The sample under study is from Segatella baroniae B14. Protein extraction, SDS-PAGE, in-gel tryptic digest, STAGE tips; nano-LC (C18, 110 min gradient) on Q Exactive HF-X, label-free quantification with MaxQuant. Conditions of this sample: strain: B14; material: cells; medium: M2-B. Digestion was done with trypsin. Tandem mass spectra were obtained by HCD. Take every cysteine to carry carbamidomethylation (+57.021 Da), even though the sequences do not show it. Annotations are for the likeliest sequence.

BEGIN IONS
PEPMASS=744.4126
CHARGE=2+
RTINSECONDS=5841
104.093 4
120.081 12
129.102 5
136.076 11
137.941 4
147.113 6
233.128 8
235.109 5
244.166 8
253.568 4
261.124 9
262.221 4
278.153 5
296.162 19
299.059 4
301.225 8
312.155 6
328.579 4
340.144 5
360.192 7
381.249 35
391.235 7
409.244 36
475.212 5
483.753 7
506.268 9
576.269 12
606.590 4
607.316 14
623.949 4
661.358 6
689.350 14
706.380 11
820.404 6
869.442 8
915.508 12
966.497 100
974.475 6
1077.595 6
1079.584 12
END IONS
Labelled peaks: [(147.113, "y1"), (278.153, "y2"), (391.235, "y3"), (506.268, "y4"), (607.316, "y5"), (706.380, "y6"), (869.442, "y7"), (966.497, "y8"), (483.753, "y8²⁺"), (1079.584, "y9"), (296.162, "b3"), (409.244, "b4"), (129.102, "y1-H2O"), (261.124, "y2-NH3"), (689.350, "y6-NH3"), (381.249, "a4"), (360.192, "int PYV"), (576.269, "int PYVTD"), (136.076, "imm. Y")]
ID: [Gln->pyro-Glu]-QIALLPYVTDLMK
Confidence in the match: almost certain
Close rivals: none found
Modified residues: cyclisation to pyroglutamate on the N-terminus | Share of listed intensity explained: 73% | Bond coverage: 10 of 12 | Taxon: Segatella baroniae | Precursor neutral mass: 1486.811 Da | Stretches of unproven order: Q1-A3